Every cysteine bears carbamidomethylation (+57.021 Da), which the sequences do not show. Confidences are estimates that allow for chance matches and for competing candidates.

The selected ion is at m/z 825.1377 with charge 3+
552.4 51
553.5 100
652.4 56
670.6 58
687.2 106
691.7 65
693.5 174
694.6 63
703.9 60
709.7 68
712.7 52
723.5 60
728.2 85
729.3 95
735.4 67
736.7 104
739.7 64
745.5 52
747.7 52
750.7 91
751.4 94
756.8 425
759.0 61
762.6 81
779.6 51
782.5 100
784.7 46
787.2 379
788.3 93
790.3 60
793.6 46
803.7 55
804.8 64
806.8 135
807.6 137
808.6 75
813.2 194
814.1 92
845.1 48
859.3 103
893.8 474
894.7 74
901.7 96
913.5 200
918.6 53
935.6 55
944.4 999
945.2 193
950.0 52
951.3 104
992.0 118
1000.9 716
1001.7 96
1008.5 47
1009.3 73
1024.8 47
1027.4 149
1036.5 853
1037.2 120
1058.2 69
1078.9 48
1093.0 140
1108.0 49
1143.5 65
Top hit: TSTIALTNVTVPYALQIANKGAVK, 90%
Theoretical neutral mass: 2472.3952 Da
Share of listed intensity explained: 46%
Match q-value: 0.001
From protein: Alanine dehydrogenase (ald, Q08352)
Species: Bacillus subtilis
Precursor neutral mass: 2472.391 Da
Residues whose order the peaks leave open: T1-S2, T7-V9, V11-K24
Identified fragments:
- 944.4: y18²⁺
- 1036.5: y20²⁺
- 1000.9: y19²⁺
- 893.8: y17²⁺ or b17²⁺
- 787.2: y15²⁺
- 1093.0: y21²⁺
- 687.2: y13²⁺ or y7
- 736.7: y14²⁺
- 782.5: y8-H2O
- 901.7: b9
- 762.6: y22³⁺

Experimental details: This one is from Bacillus subtilis subsp. subtilis str. 168. The sample: strain: 168 trp+; material: cells (intracellular proteins); extract: Arg-C digest; method: LTQ Orbitrap Elite, CID. Ion dissociation was performed by CID. Fragments were measured at unit resolution, so match them within 0.5 m/z.